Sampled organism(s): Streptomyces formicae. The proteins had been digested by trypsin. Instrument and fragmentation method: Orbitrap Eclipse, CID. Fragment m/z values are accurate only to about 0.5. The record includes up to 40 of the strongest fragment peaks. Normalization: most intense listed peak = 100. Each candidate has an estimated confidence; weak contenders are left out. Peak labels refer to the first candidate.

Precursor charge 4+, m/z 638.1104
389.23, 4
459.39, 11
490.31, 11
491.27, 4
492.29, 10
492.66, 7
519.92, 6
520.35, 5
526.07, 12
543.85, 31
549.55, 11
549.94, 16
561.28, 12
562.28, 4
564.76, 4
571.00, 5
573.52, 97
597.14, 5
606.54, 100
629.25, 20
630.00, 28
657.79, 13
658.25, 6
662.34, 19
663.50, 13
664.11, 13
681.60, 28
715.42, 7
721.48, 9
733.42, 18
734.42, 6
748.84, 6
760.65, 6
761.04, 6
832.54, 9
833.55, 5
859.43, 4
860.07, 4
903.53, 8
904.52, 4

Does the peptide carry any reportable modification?
Yes. The peptide carries the following: a TMTpro tag on the N-terminus and a TMTpro tag on K3.

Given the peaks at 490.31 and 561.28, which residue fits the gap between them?
Measured gap 70.97 versus residue mass 71.04: a match to alanine (A).

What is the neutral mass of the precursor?
Computed: 2548.412 Da. Method: (m/z − 1.00728) × 4.

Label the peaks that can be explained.
389.23: y3 | 490.31: y4 | 561.28: y5 | 662.34: y6 | 733.42: y7 | 832.54: y8 | 903.53: y9 | 526.07: b9^3 | 549.94: b10^3 | 859.43: b11^2 | 573.52: b11^3 | 606.54: b12^3 | 715.42: y7-H2O | 562.28: y5 M+1 | 734.42: y7 M+1 | 833.55: y8 M+1 | 904.52: y9 M+1

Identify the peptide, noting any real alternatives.
[TMTpro]-EDK[TMTpro]GHEAVTAAVATATTLR
How sure: very strong